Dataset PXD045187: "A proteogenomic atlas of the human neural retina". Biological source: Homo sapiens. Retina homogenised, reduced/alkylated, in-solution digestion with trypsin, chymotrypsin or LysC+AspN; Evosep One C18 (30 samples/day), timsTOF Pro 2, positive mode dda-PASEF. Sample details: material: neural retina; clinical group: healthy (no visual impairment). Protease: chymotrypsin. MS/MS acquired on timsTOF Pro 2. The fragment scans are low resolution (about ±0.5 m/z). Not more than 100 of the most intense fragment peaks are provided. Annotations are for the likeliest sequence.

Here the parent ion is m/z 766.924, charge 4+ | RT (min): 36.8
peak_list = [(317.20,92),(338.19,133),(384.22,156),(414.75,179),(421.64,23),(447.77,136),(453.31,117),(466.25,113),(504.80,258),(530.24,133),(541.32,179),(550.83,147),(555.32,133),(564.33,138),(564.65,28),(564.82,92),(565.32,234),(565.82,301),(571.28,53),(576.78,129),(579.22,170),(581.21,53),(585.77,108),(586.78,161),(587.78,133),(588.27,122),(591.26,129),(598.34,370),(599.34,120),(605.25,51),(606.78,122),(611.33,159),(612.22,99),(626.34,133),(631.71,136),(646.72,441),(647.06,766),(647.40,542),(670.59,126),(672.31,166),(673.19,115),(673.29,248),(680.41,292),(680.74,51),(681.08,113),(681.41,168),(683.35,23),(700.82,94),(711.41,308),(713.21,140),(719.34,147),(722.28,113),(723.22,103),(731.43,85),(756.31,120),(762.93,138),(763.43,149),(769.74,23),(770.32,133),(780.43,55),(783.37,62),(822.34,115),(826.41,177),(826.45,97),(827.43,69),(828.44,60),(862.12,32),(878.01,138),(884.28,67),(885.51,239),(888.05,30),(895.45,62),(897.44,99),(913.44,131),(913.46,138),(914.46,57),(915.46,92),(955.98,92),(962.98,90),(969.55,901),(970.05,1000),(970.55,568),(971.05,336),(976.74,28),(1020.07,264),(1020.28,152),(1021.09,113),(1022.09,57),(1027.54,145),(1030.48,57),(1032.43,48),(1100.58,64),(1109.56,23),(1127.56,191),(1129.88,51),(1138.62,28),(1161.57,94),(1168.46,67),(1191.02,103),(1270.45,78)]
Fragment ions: b2 (317.20); b10 2+ (564.33); b5-NH3 (581.21); b5 (598.34); b5 13C (599.34); y17 3+ (647.06); b6 (711.41); b7 (826.41); y15 2+ or a8 (885.51); b8-H2O (895.45); b8 (913.46); b8 13C (914.46); y17 2+ (970.05); y18 2+ (1020.07); b10-H2O (1109.56); b10 (1127.56); b21 2+ (1161.57)
Proposed sequence: RC[Carbamidomethyl]IPALDSLTPANEDQKIGIEIIKRTL
Probability correct: 99%
Not ruled out: nothing close
Formula: C133H230N38O42S | Theoretical neutral mass: 3063.6751 Da | Explained intensity: 26% | Protein: 60 kDa heat shock protein, mitochondrial (HSPD1, P10809) | Protein's organism: Homo sapiens | Neutral mass: 3063.667 Da | Order not fixed by the main ion series: R1-C2, I3-A5, P11-E21, I22-L27